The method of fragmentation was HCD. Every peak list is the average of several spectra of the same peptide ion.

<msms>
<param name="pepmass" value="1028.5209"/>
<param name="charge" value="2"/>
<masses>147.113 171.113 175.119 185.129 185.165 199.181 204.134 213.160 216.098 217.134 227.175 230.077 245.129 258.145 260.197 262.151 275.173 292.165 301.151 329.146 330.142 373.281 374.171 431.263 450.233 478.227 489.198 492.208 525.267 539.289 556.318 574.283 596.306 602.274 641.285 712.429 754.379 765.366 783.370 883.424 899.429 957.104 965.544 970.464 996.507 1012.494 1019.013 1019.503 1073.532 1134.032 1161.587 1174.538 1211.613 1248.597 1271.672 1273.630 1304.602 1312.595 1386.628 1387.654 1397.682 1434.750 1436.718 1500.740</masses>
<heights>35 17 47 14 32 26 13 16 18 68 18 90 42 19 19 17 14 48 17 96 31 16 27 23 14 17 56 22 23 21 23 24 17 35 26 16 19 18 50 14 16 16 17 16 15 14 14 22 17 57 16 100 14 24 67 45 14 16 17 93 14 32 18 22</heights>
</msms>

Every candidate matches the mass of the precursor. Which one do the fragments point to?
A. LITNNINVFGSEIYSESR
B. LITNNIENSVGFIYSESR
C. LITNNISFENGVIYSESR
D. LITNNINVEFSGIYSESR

The answer is LITNNINVFGSEIYSESR, option A. Match counts for b and y ions: 13 for A, 9 for B, 9 for C and 11 for D.

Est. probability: 99%
Ions assigned: y10 = 1174.54, y12 = 1387.65, y1 = 175.12, y11 = 1273.63, y2-NH3 = 245.13, int(TNN) = 330.14, y3-NH3 = 374.17, a2 = 199.18, y5 = 641.29, b5 = 556.32, parent-H2O++ = 1019.50, y13 = 1500.74, b5-NH3 = 539.29, y6 = 754.38, b2 = 227.18, y2 = 262.15, y4 = 478.23, y8 = 970.46, y7 = 883.42